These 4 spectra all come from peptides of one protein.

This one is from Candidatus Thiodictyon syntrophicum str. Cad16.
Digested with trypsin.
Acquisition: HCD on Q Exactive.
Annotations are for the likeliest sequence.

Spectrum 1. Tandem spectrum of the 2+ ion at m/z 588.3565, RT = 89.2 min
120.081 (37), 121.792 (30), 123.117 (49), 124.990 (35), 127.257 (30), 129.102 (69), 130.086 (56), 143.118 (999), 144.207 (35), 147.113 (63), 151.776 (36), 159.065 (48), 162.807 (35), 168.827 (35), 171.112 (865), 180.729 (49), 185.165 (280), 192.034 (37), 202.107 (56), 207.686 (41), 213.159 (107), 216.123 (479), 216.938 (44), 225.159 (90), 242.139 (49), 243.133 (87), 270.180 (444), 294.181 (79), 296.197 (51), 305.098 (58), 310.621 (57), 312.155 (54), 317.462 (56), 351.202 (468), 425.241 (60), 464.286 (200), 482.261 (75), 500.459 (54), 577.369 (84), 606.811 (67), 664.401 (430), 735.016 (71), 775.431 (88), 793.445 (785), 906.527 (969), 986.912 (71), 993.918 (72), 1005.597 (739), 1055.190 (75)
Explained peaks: 147.113: y1 | 294.181: y2 | 351.202: y3 | 464.286: y4 | 577.369: y5 | 664.401: y6 | 793.445: y7 | 906.527: y8 | 1005.597: y9 | 171.112: b2 | 270.180: b3 | 129.102: y1-H2O | 130.086: y1-NH3 | 775.431: y7-H2O | 143.118: a2 | 185.165: internal VL-CO | 213.159: internal VL | 243.133: internal LE | 120.081: immonium F
Leading candidate: AVVLESLLGFK
Estimated confidence: high, 99%

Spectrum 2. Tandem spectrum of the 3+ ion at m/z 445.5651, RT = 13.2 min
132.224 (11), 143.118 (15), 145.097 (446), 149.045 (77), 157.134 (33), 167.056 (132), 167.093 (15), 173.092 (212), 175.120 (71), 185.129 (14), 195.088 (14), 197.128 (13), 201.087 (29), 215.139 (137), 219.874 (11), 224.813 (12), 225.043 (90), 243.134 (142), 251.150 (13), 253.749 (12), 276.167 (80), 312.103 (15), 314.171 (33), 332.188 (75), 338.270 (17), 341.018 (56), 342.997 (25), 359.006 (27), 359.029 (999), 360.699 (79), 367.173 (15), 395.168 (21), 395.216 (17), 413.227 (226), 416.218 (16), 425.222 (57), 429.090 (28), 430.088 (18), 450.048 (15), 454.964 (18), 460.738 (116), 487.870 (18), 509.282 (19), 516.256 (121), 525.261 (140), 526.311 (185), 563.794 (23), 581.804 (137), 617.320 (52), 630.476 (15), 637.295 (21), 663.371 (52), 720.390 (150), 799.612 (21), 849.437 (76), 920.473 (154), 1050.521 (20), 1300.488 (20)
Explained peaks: 175.120: y1 | 276.167: y2 | 413.227: y3 | 526.311: y4 | 663.371: y5 | 332.188: y5++ | 720.390: y6 | 360.699: y6++ | 849.437: y7 | 425.222: y7++ | 920.473: y8 | 460.738: y8++ | 525.261: y9++ | 581.804: y10++ | 617.320: y11++ | 173.092: b2 | 395.216: y3-H2O | 509.282: y4-NH3 | 416.218: y7-H2O++ | 516.256: y9-H2O++ | 145.097: a2 | 157.134: internal AL-CO | 167.093: internal GH-CO | 185.129: internal AL | 195.088: internal GH | 201.087: internal EA | 215.139: internal LE-CO | 243.134: internal LE | 251.150: internal HI | 314.171: internal ALE | 395.168: internal AEGH
Leading candidate: TALEAEGHIHTR
Estimated confidence: high, 99%

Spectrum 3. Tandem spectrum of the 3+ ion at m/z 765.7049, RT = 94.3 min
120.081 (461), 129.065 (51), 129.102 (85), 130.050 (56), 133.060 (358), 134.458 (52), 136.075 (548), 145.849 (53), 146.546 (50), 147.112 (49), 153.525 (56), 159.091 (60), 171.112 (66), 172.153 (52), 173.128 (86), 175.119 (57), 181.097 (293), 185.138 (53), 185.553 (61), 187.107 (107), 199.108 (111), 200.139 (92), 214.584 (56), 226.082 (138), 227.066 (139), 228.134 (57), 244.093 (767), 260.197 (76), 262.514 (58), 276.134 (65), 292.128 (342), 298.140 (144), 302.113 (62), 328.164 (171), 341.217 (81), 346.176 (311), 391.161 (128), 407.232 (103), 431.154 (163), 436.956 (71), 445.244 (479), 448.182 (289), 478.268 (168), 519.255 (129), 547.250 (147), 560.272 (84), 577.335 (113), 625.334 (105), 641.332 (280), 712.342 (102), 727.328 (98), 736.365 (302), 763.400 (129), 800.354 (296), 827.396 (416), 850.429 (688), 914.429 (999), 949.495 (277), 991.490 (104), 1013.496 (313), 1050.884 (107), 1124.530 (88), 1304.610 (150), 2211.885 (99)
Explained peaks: 147.112: y1 | 260.197: y2 | 407.232: y3 | 478.268: y4 | 641.332: y5 | 827.396: y7 | 914.429: y8 | 1013.496: y9 | 1304.610: y11 | 244.093: b2 | 391.161: b3 | 448.182: b4 | 547.250: b5 | 991.490: b9 | 129.102: y1-H2O | 577.335: y5-CH4SO | 763.400: y7-CH4SO | 850.429: y8-CH4SO | 949.495: y9-CH4SO | 1124.530: y10-NH3 | 226.082: b2-H2O | 227.066: b2-NH3 | 431.154: b4-NH3 | 519.255: a5 | 171.112: internal PT-CO | 181.097: internal PT-H2O | 187.107: internal VS | 199.108: internal PT | 200.139: internal QV-CO | 228.134: internal QV | 276.134: internal QF | 292.128: internal YQ | 328.164: internal PTF-H2O | 346.176: internal PTF | 445.244: internal VPTF | 736.365: internal PTFVYQ | 120.081: immonium F | 136.075: immonium Y
Leading candidate: DQFGVPTFVYQVSGEYAM(+15.99)LK
Estimated confidence: high, 99%

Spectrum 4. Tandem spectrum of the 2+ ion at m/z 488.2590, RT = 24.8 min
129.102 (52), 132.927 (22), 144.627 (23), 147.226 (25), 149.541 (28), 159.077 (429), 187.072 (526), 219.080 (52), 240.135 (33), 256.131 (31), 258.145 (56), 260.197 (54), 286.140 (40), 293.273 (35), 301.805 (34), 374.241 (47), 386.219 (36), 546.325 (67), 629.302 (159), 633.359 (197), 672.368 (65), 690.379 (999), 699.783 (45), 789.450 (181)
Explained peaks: 260.197: y2 | 374.241: y3 | 546.325: y5 | 633.359: y6 | 690.379: y7 | 789.450: y8 | 187.072: b2 | 286.140: b3 | 129.102: y1-H2O | 672.368: y7-H2O | 386.219: y8-H2O++ | 159.077: a2 | 258.145: a3
Leading candidate: DAVGSATNLK
Estimated confidence: high, 99%

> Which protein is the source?
Delta-aminolevulinic acid dehydratase (THSYN_25610, A0A2K8UEM3).

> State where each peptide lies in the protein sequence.
TALEAEGHIHTR (188-199), DAVGSATNLK (217-226), DQFGVPTFVYQVSGEYAMLK (275-294), AVVLESLLGFK (306-316).

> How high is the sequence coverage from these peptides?
53 out of 337 residues (16%).